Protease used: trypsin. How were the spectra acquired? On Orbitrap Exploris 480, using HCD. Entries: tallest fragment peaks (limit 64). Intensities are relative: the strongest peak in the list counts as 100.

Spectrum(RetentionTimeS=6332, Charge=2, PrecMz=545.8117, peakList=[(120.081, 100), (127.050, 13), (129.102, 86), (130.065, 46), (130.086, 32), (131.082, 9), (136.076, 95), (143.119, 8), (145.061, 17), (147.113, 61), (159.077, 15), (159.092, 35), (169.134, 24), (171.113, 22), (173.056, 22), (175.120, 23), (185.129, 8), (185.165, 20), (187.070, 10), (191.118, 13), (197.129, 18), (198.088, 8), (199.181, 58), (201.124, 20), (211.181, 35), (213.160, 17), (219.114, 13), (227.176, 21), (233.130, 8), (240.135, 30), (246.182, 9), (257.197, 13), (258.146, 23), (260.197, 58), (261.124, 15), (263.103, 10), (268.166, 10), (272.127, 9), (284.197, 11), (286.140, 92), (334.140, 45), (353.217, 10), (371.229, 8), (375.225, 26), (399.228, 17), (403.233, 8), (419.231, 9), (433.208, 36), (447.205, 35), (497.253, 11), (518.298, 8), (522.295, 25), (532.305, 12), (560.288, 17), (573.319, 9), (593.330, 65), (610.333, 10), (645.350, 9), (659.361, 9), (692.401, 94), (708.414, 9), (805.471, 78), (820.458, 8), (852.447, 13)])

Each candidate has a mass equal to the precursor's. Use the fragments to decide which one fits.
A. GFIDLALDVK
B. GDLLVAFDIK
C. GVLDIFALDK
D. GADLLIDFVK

B

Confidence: 99%
Peak annotations: 147.11 = y1+; 260.20 = y2+; 375.23 = y3+; 522.30 = y4+; 593.33 = y5+; 692.40 = y6+; 173.06 = b2+; 286.14 = b3+; 399.23 = b4+; 129.10 = y1-H2O+; 130.09 = y1-NH3+; 145.06 = a2+; 258.15 = a3+; 371.23 = a4+; 143.12 = int(VA-CO); 171.11 = int(VA); 185.17 = int(LV-CO); 191.12 = int(AF-CO); 199.18 = int(LL-CO); 213.16 = int(LV); 219.11 = int(AF); 227.18 = int(LL); 263.10 = int(FD); 284.20 = int(LVA); 334.14 = int(AFD); 433.21 = int(VAFD); 120.08 = imm. F